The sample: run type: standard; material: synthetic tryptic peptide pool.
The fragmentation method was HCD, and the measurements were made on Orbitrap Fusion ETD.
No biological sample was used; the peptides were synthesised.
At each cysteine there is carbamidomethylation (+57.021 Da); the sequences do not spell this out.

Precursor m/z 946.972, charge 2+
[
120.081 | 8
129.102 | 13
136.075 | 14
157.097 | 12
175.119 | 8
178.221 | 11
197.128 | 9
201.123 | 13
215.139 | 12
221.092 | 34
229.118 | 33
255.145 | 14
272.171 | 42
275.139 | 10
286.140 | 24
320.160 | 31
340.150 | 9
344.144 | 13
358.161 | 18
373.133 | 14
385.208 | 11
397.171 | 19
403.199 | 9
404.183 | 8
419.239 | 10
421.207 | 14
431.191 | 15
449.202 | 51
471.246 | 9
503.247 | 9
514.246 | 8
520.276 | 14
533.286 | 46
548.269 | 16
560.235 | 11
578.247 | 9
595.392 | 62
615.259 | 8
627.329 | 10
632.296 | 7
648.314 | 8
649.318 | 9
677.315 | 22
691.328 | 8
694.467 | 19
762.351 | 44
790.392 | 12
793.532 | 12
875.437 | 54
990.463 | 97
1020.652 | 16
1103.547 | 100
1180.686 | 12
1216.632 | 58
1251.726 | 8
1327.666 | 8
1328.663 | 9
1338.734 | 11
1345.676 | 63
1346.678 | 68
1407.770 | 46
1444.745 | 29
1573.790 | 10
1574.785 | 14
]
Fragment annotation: 175.12 [y1] | 272.17 [y2] | 419.24 [y3] | 533.29 [y4] | 648.31 [y5] | 762.35 [y6] | 875.44 [y7] | 990.46 [y8] | 1103.55 [y9] | 1216.63 [y10] | 1345.68 [y11] | 1444.75 [y12] | 1573.79 [y13] | 221.09 [b2] | 320.16 [b3] | 449.20 [b4] | 548.27 [b5] | 677.32 [b6] | 790.39 [b7] | 255.15 [y2-NH3] | 1327.67 [y11-H2O] | 1328.66 [y11-NH3] | 431.19 [b4-H2O] | 421.21 [a4] | 520.28 [a5] | 649.32 [a6] | 129.10 [int(GV-CO)] | 157.10 [int(GV)] | 201.12 [int(VE-CO)] | 229.12 [int(VE)] | 286.14 [int(GVE)] | 340.15 [int(EVE-H2O)] | 358.16 [int(EVE)] | 385.21 [int(GVEV)] | 471.25 [int(EVEI)] | 120.08 [imm F] | 136.08 [imm Y] | 1346.68 [y11 13C] | 1574.79 [y13 13C]
Candidate: YGVEVEIIDINDNFPR
Est. probability: 99%
Modified residues: none | Formula: C85H129N21O28 | Monoisotopic mass: 1891.9316 Da | Matched intensity: 75% | Cleavages seen: 14 of 15 | Cleavage: one end was not made by the enzyme | Residues the ladder does not order: Y1-G2